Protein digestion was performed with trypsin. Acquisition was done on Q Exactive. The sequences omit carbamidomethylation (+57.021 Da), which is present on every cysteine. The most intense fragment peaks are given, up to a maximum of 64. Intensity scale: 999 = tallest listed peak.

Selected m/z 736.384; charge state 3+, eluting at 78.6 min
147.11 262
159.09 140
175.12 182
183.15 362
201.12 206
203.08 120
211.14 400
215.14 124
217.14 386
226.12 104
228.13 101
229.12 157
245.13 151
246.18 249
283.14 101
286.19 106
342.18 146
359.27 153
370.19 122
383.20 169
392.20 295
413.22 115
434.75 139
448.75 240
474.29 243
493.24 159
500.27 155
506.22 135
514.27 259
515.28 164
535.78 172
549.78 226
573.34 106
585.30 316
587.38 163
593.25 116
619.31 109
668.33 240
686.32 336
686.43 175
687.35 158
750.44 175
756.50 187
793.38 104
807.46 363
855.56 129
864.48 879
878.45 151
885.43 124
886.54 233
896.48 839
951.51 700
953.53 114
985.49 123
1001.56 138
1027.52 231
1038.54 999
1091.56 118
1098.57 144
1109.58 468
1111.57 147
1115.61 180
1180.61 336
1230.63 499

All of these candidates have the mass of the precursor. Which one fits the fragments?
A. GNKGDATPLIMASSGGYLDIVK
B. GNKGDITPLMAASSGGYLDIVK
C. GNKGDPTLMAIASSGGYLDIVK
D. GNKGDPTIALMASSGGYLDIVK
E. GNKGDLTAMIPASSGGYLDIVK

The answer is B, GNKGDITPLMAASSGGYLDIVK. A count of matched b and y ions gives 14 for A, 19 for B, 17 for C, 15 for D and 14 for E.

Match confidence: confident
What each peak is: 147.11 -> y1; 246.18 -> y2; 474.29 -> y4; 587.38 -> y5; 750.44 -> y6; 807.46 -> y7; 864.48 -> y8; 951.51 -> y9; 1038.54 -> y10; 1109.58 -> y11; 1180.61 -> y12; 585.30 -> b6; 392.20 -> b8(2+); 896.48 -> b9; 448.75 -> b9(2+); 1027.52 -> b10; 514.27 -> b10(2+); 1098.57 -> b11; 549.78 -> b11(2+); 1091.56 -> y11-18; 283.14 -> b3-17; 668.33 -> b7-18; 383.20 -> b8-18(2+); 183.15 -> int PL-28; 201.12 -> int DI-28; 203.08 -> int MA; 211.14 -> int PL; 215.14 -> int IT; 217.14 -> int LM-28; 229.12 -> int DI; 245.13 -> int LM